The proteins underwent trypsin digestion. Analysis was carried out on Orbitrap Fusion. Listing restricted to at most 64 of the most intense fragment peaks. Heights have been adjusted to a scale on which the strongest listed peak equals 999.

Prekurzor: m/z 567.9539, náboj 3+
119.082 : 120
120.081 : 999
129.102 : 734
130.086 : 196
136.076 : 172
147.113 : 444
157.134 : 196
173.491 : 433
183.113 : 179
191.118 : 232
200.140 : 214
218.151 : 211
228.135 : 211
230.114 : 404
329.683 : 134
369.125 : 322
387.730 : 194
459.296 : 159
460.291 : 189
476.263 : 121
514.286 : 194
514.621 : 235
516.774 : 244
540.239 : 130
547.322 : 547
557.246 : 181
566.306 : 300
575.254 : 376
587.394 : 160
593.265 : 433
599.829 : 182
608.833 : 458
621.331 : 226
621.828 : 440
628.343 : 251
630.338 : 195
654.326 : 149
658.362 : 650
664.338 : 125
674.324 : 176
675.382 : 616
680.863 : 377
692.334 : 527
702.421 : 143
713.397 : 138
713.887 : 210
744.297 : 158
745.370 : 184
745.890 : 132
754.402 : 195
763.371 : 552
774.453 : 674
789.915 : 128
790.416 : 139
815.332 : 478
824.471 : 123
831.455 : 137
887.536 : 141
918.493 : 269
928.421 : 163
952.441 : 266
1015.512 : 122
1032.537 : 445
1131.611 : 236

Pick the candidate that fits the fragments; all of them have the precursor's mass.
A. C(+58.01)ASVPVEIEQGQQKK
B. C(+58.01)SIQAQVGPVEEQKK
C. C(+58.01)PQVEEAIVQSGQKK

Choice C, C(+58.01)PQVEEAIVQSGQKK. Matched b and y ions per candidate: 1 for A, 1 for B and 12 for C.

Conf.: 99%
Explained peaks: 147.11 y1, 460.29 y4, 547.32 y5, 675.38 y6, 774.45 y7, 387.73 y7^2, 887.54 y8, 608.83 y11^2, 658.36 y12^2, 514.29 y14^3, 744.30 b6, 815.33 b7, 928.42 b8, 129.10 y1-18, 130.09 y1-17, 329.68 y6-17^2, 599.83 y11-18^2, 713.40 y13-18^2, 713.89 y13-17^2, 369.13 b3-18, 514.62 y14^3 iso1
Further peaks fit a co-eluting peptide: KTC(+58.01)TTVAFTQVNSEDKGALAK [z=4] - 218.15 y2, 459.30 y5, 587.39 y6, 593.27 b5, 692.33 b6, 702.42 y7, 763.37 b7, 918.49 y9, 1032.54 y10, 1131.61 y11